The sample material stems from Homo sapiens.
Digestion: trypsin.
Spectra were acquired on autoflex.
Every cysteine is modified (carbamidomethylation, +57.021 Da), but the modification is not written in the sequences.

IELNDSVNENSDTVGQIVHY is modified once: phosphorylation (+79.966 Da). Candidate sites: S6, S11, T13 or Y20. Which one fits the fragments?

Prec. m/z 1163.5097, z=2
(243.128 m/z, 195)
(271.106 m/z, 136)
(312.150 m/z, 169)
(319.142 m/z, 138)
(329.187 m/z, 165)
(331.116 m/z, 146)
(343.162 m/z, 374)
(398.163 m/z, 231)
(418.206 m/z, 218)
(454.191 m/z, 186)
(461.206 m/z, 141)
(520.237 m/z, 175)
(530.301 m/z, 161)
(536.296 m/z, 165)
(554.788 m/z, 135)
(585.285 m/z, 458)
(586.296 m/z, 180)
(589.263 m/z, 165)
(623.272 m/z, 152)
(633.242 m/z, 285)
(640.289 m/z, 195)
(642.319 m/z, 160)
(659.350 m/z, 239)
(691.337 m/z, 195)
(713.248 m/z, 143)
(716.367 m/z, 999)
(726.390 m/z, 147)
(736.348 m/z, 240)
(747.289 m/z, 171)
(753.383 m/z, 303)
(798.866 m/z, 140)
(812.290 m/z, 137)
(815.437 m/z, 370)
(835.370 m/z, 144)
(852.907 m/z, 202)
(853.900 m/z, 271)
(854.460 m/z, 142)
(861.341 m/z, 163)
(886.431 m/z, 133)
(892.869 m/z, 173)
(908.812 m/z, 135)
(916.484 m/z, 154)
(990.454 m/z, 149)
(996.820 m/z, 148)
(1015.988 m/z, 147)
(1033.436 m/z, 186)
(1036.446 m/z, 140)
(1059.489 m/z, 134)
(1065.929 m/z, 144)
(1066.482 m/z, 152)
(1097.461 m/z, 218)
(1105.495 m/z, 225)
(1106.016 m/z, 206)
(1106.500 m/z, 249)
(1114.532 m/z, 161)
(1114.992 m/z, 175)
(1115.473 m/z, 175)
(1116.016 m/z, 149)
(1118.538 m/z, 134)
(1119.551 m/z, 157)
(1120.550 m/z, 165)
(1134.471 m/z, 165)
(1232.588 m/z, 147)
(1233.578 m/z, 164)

IELNDS(ph)VNENSDTVGQIVHY, modified at S6. y10 at 1118.538 and y11 at 1232.588 can be matched with the modification on S6, but not with it on S11. Judged by y8 at 916.484, y10 at 1118.538 and y11 at 1232.588, the fit is to S6 and not to T13. There is a fit between y5 at 659.350, y6 at 716.367 and y7 at 815.437 and S6, and none between y5 at 659.350, y6 at 716.367 and y7 at 815.437 and Y20.

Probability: 98%
Explained peaks: y2 (319.14); int. LND (343.16); y3 (418.21); b5 (585.29); y5-NH3 (642.32); y5 (659.35); y6 (716.37); b7-H3PO4 (753.38); y7 (815.44); y8 (916.48); y18-H2O++ (1033.44); precursor-H3PO4++ (1114.53); y10 (1118.54); y10 isotope (1119.55); y10 2nd isotope (1120.55); y11 (1232.59)